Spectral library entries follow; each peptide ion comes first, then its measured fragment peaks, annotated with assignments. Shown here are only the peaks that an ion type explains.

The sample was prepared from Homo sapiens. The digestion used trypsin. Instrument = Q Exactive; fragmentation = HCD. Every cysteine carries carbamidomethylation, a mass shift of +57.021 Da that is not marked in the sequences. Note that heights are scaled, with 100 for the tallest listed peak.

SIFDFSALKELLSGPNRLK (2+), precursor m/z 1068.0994
120.08 33 imm F
129.10 14 y1-H2O
173.13 57 a2
201.12 53 b2
263.10 15 FD internal
348.19 10 b3
410.17 9 FDF internal
445.21 13 b4-H2O
463.22 36 b4
497.20 8 FDFS internal
582.29 11 a5
592.28 11 b5-H2O
610.29 10 b5
627.39 18 y5
627.88 6 y11 2+
679.31 11 b6-H2O
684.42 61 y6
697.32 9 b6
719.94 10 y13 2+
750.34 25 b7-H2O
754.42 7 y7-NH3
763.46 17 y14 2+
768.36 17 b7
771.45 83 y7
828.48 7 y15-NH3 2+
836.99 71 y15 2+
863.43 10 b8-H2O
881.43 9 b8
884.53 53 y8
894.50 21 y16 2+
938.50 14 b17 2+
959.53 9 y17-NH3 2+
968.04 52 y17 2+
995.04 12 b18 2+
995.55 16 b18 2+ isotope
997.61 58 y9
1059.09 42 precursor-H2O 2+
1059.59 78 precursor-NH3 2+
1108.65 9 y10-H2O
1109.64 10 y10-NH3
1120.56 7 b10-H2O
1126.66 100 y10
1138.58 27 b10
1237.73 7 y11-NH3
1251.66 16 b11
1254.75 88 y11
1364.75 10 b12
1367.84 50 y12
1438.87 36 y13
1525.90 45 y14
1672.97 13 y15
1788.00 12 y16
Posterior probability: 99%